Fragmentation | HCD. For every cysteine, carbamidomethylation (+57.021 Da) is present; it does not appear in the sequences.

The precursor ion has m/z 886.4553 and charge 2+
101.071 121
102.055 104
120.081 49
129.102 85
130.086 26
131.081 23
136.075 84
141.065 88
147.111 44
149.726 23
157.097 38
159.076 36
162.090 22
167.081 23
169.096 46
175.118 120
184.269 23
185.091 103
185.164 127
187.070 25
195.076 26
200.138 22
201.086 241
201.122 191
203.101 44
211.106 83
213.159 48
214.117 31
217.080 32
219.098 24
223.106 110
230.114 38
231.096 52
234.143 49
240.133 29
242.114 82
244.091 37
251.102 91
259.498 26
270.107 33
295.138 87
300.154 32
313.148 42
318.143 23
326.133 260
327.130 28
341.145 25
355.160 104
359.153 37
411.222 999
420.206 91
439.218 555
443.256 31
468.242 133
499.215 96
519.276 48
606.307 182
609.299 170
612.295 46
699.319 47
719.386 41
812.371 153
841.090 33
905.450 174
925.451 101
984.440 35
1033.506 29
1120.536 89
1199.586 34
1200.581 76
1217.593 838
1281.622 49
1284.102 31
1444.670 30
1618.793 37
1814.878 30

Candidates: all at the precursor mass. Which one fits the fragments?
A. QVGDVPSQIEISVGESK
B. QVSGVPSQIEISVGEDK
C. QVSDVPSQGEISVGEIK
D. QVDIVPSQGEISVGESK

Option D.

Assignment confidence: very high
Ions assigned: 1217.593 = y12+, 439.218 = b4-NH3+, 326.133 = b3-NH3+, 201.122 = internal IS, 606.307 = y6+, 905.450 = y9+, 609.299 = y12++, 185.164 = internal IV-CO, 101.071 = a1+, 102.055 = immonium E, 185.091 = internal PS, 420.206 = y4+, 1120.536 = y11+, 295.138 = internal PSQ-H2O, 129.102 = y1-H2O+, 211.106 = b2-NH3+, 234.143 = y2+, 213.159 = internal IV, 519.276 = y5+, 612.295 = internal PSQGEI, 147.111 = y1+, 313.148 = internal PSQ, 719.386 = y7+, 157.097 = internal VG, 159.076 = internal GE-CO, 1199.586 = y12-H2O+, 217.080 = internal ES, 300.154 = internal GEI, 1033.506 = y10+, 130.086 = y1-NH3+, 187.070 = internal GE, 167.081 = internal PS-H2O, 200.138 = a2+